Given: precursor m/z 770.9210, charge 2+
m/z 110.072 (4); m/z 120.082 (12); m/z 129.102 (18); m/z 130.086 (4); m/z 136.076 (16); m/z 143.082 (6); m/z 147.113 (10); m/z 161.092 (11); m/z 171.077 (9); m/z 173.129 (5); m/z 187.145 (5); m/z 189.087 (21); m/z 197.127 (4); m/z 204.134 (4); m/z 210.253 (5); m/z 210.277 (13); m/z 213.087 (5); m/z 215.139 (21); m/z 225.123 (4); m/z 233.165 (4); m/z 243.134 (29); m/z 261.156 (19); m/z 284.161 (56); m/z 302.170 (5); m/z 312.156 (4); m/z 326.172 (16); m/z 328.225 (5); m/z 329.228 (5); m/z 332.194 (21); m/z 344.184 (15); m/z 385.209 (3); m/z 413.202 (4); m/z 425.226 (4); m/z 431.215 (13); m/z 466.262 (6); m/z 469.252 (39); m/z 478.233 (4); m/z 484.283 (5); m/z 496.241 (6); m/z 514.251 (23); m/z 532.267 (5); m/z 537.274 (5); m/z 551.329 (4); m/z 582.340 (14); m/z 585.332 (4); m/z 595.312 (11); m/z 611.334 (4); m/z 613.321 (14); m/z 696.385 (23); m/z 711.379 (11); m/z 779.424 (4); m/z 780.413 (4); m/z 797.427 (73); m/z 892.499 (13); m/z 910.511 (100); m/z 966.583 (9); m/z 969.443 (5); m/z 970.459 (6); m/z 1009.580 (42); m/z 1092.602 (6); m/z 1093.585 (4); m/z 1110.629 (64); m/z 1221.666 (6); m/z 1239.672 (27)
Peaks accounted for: 147.113 is y1, 204.134 is y2, 261.156 is y3, 332.194 is y4, 469.252 is y5, 582.340 is y6, 696.385 is y7, 797.427 is y8, 910.511 is y9, 1009.580 is y10, 1110.629 is y11, 1239.672 is y12, 189.087 is b2, 302.170 is b3, 431.215 is b4, 532.267 is b5, 129.102 is y1-H2O, 130.086 is y1-NH3, 779.424 is y8-H2O, 892.499 is y9-H2O, 1221.666 is y12-H2O, 611.334 is y12-H2O 2+, 171.077 is b2-H2O, 284.161 is b3-H2O, 413.202 is b4-H2O, 514.251 is b5-H2O, 613.321 is b6-H2O, 161.092 is a2, 187.145 is int. TL-CO, 197.127 is int. TL-H2O, 215.139 is int. TL, 225.123 is int. LE-H2O, 243.134 is int. LE, 326.172 is int. TLE-H2O, 344.184 is int. TLE, 110.072 is immonium H
Best candidate: STLETVLTNLHAGGK (0.99)
Molecular formula: C66H113N19O23 | Theoretical neutral mass: 1539.8257 Da | Mass error: +1.2 ppm | Cleavages seen: 13 of 14 | Protein: DNA gyrase subunit B (gyrB, Q18C89) | Location: 88-102 | Organism: Clostridioides difficile | Order taken from the database: S1-T2

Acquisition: Taxonomy: Clostridioides difficile 630. Sample details: strain: 630; material: spores; extract: total spore proteins, urea 8 M. The peptides come from proteins digested with trypsin. Fragment spectra were generated by HCD and measured on Q Exactive HF.